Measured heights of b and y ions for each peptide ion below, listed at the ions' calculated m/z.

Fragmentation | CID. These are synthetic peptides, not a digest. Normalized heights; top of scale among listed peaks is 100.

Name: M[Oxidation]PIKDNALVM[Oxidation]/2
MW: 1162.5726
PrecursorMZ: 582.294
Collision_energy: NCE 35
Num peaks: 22
166.053 15 y1
245.095 6 b2
265.122 61 y2
358.180 12 b3
378.206 10 y3
393.694 3 b7++
449.243 4 y4
450.236 27 b8++
460.250 2 y8++
486.274 30 b4
499.771 43 b9++
508.776 6 y9++
563.286 2 y5
601.301 3 b5
678.313 4 y6
715.344 4 b6
786.381 16 b7
806.408 14 y7
899.466 77 b8
919.492 11 y8
998.534 100 b9
1016.544 4 y9

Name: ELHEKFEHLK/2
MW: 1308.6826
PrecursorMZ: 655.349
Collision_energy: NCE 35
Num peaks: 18
260.197 7 y2
380.193 16 b3
397.256 15 y3
509.235 14 b4
525.754 12 b8++
526.298 13 y4
534.285 100 y8++
582.296 51 b9++
590.827 23 y9++
637.330 65 b5
673.367 25 y5
784.399 9 b6
801.462 32 y6
913.441 15 b7
930.504 32 y7
1050.500 10 b8
1067.563 5 y8
1163.584 10 b9

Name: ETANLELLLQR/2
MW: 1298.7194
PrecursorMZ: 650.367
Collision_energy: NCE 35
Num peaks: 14
303.178 34 y2
416.262 87 y3
442.782 3 y7++
529.262 69 b5
535.322 11 y9++
585.846 11 y10++
642.430 64 y5
658.304 5 b6
771.388 100 b7
884.472 44 b8
997.556 11 b9
998.599 16 y8
1069.636 11 y9
1125.615 11 b10

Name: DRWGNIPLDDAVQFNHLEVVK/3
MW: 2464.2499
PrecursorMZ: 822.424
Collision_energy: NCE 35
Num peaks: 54
246.181 4 y2
315.143 3 b5++
345.250 9 y3
362.721 3 y6++
371.685 3 b6++
419.743 3 y7++
458.215 9 b3
474.292 10 y4
476.754 5 b8++
493.277 5 y8++
515.236 6 b4
534.267 3 b9++
557.306 15 y9++
587.376 13 y5
591.781 5 b10++
606.840 14 y10++
627.299 29 b11++
629.279 8 b5
642.359 27 y11++
676.833 12 b12++
699.872 13 y12++
724.435 32 y6
740.863 12 b13++
742.363 100 b6
757.386 15 y13++
814.397 51 b14++
838.478 27 y7
839.416 17 b7
862.454 37 y15++
871.418 1 b15++
918.996 10 y16++
939.948 18 b16++
952.500 13 b8
976.018 4 y17++
985.547 58 y8
996.490 32 b17++
1004.529 9 y18++
1061.011 87 b18++
1067.527 27 b9
1097.568 29 y19++
1110.545 95 b19++
1113.605 53 y9
1160.079 83 b20++
1175.619 4 y20++
1182.554 29 b10
1212.674 15 y10
1253.591 27 b11
1283.711 4 y11
1352.659 18 b12
1398.738 4 y12
1480.718 9 b13
1513.765 1 y13
1627.786 4 b14
1741.829 4 b15

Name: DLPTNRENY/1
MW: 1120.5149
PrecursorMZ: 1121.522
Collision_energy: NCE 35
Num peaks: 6
581.268 1 y4
697.363 1 b6
826.405 3 b7
893.411 6 y7
940.448 2 b8
1006.495 100 y8

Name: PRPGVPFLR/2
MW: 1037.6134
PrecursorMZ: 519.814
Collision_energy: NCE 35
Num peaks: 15
175.119 12 y1
254.161 33 b2
288.203 2 y2
302.682 2 b6++
376.216 2 b7++
393.237 3 y7++
432.758 2 b8++
471.288 5 y8++
507.304 10 b5
532.324 6 y4
631.393 1 y5
688.414 2 y6
751.425 7 b7
785.467 100 y7
864.509 14 b8

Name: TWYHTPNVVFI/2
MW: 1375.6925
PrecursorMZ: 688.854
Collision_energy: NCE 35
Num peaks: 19
279.170 48 y2
288.134 4 b2
378.239 8 y3
393.682 2 b6++
451.198 1 b3
477.307 2 y4
500.238 14 b8++
545.290 22 y9++
549.772 41 b9++
588.257 7 b4
591.350 3 y5
623.306 100 b10++
638.330 2 y10++
789.451 3 y7
900.400 2 b7
999.468 25 b8
1089.573 12 y9
1098.537 86 b9
1245.605 4 b10

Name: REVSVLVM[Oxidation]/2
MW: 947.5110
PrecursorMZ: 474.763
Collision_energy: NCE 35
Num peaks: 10
166.053 36 y1
265.122 38 y2
342.706 3 b6++
378.206 25 y3
385.219 3 b3
392.240 9 b7++
564.306 3 y5
571.320 28 b5
684.404 51 b6
783.472 100 b7

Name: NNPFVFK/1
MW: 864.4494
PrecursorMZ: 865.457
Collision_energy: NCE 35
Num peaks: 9
294.181 8 y2
326.146 5 b3
393.250 13 y3
473.214 20 b4
540.318 2 y4
572.283 48 b5
637.371 100 y5
719.351 31 b6
751.414 7 y6

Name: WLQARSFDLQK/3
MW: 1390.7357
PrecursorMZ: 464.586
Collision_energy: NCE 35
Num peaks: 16
147.113 1 y1
300.171 8 b2
328.187 1 b5++
388.255 11 y3
428.229 2 b3
445.238 2 b7++
447.246 4 y7++
482.764 20 y8++
502.751 2 b8++
503.282 3 y4
546.793 100 y9++
559.293 2 b9++
603.336 76 y10++
623.322 3 b10++
650.351 1 y5
737.383 1 y6